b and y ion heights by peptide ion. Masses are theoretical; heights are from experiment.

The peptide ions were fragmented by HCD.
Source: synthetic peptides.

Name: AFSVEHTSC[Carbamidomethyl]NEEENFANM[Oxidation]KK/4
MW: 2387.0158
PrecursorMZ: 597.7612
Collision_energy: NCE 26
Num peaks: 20
147.113 2 y1
219.113 13 b2
306.145 2 b3
434.721 2 y7++
499.242 2 y8++
536.286 2 y4
563.763 3 y9++
607.323 5 y5
618.930 4 y15+++
661.944 5 y16+++
694.967 9 y17+++
723.977 100 y18+++
754.392 3 y6
773.000 11 y19+++
808.838 3 y13++
859.361 6 y14++
868.435 3 y7
927.891 4 y15++
992.412 3 y16++
997.477 2 y8

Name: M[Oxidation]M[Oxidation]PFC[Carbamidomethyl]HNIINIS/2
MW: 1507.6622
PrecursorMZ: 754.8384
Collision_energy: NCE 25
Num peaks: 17
219.134 6 y2
295.078 20 b2
333.177 5 y3
446.261 2 y4
475.669 11 b7++
532.212 29 b8++
539.199 1 b4
588.754 22 b9++
645.775 100 b10++
702.317 37 b11++
836.289 1 b6
950.332 3 b7
970.477 2 y8
1063.416 13 b8
1176.500 22 b9
1214.599 12 y10
1290.543 8 b10

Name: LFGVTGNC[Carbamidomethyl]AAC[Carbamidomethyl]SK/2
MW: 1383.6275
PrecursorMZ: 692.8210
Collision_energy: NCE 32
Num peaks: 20
147.113 6 y1
234.145 12 y2
261.160 52 b2
318.181 74 b3
394.175 33 y3
417.250 4 b4
465.213 47 y4
484.700 9 y9++
518.297 1 b5
534.234 1 y10++
536.250 19 y5
562.745 1 y11++
636.279 3 y12++
696.280 21 y6
810.323 14 y7
867.345 53 y8
968.392 100 y9
1067.461 8 y10
1124.482 60 y11
1271.551 5 y12

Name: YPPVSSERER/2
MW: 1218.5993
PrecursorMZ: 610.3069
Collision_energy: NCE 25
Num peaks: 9
175.119 36 y1
261.123 29 b2
460.263 24 y3
480.249 63 y8++
523.251 11 b9++
528.775 100 y9++
760.351 10 b7
959.490 86 y8
1045.495 35 b9

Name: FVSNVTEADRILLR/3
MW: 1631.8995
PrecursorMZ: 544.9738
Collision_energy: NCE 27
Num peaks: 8
247.144 8 b2
335.740 1 y5++
493.293 1 y8++
543.817 7 y9++
593.351 3 y10++
650.373 6 y11++
693.889 100 y12++
743.423 8 y13++

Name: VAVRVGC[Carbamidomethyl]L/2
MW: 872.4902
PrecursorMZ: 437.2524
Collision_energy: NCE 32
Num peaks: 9
132.102 13 y1
171.113 21 b2
292.133 5 y2
426.282 10 b4
582.372 8 b6
604.324 22 y5
703.392 84 y6
742.403 10 b7
774.429 100 y7

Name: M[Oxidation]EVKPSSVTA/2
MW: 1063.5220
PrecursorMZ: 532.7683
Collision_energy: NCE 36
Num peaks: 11
191.103 100 y2
277.085 38 b2
376.154 53 b3
388.186 4 b7++
504.249 4 b4
561.288 7 y6
688.333 3 b6
689.383 6 y7
775.365 27 b7
788.451 4 y8
874.434 15 b8

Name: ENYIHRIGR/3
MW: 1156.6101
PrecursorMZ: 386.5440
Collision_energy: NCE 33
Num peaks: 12
175.119 21 y1
232.140 7 y2
244.093 4 b2
251.166 17 y4++
319.696 100 y5++
329.153 1 b5++
345.224 21 y3
376.238 53 y6++
457.770 45 y7++
501.326 3 y4
514.791 19 y8++
638.385 3 y5

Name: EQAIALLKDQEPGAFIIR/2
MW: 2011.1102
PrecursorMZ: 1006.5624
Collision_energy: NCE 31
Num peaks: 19
175.119 32 y1
258.108 32 b2
329.146 64 b3
442.230 25 b4
513.267 43 b5
548.355 7 y4
626.351 39 b6
739.435 7 b7
750.433 7 y13++
773.467 100 y7
785.951 7 y14++
878.012 7 y16++
902.509 11 y8
1030.568 54 y9
1145.595 79 y10
1239.658 7 b11
1273.690 82 y11
1386.774 43 y12
1499.858 21 y13

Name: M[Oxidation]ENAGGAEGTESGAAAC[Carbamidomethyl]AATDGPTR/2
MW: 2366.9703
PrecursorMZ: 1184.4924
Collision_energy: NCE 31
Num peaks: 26
175.119 6 y1
277.085 23 b2
373.219 4 y3
391.128 29 b3
430.241 100 y4
462.165 21 b4
545.268 11 y5
576.208 3 b6
646.315 22 y6
647.245 10 b7
717.353 23 y7
776.288 4 b8
788.390 21 y8
948.420 31 y9
1019.457 50 y10
1090.495 43 y11
1161.532 14 y12
1218.553 31 y13
1305.585 57 y14
1434.628 26 y15
1535.675 16 y16
1592.697 48 y17
1721.740 24 y18
1792.777 8 y19
1849.798 12 y20
1906.820 21 y21

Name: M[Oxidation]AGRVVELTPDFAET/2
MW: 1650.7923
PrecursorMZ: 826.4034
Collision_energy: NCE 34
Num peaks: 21
120.066 13 y1
219.080 3 b2
249.108 9 y2
380.195 16 b7++
432.202 10 b4
436.737 17 b8++
467.214 3 y4
487.260 23 b9++
531.271 6 b5
593.300 3 b11++
630.339 19 b6
666.834 1 b12++
679.293 16 y6
759.382 51 b7
780.341 3 y7
872.466 49 b8
973.514 100 b9
1185.593 48 b11
1332.662 6 b12
1376.706 3 y12
1403.699 6 b13

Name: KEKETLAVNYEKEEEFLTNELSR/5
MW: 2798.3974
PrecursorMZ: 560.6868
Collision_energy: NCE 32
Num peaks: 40
175.119 27 y1
188.121 3 y3++
258.145 7 b2
262.151 71 y2
308.669 2 b5++
309.664 7 y5++
360.188 13 y6++
365.211 6 b6++
375.235 89 y3
386.240 4 b3
400.729 12 b7++
450.263 18 b8++
490.264 1 y8++
504.278 60 y4
507.285 15 b9++
515.282 5 b4
521.607 2 b13+++
564.621 8 b14+++
588.817 7 b10++
596.288 2 y14+++
607.635 20 b15+++
616.330 5 b5
618.321 100 y5
653.338 9 b11++
656.658 4 b16+++
717.385 4 b12++
719.368 66 y6
729.414 10 b6
781.907 7 b13++
800.451 18 b7
832.452 5 y7
846.428 13 b14++
893.928 2 y14++
899.520 12 b8
910.949 64 b15++
984.483 25 b16++
1013.563 3 b9
1041.026 3 b17++
1091.549 1 b18++
1305.668 2 b11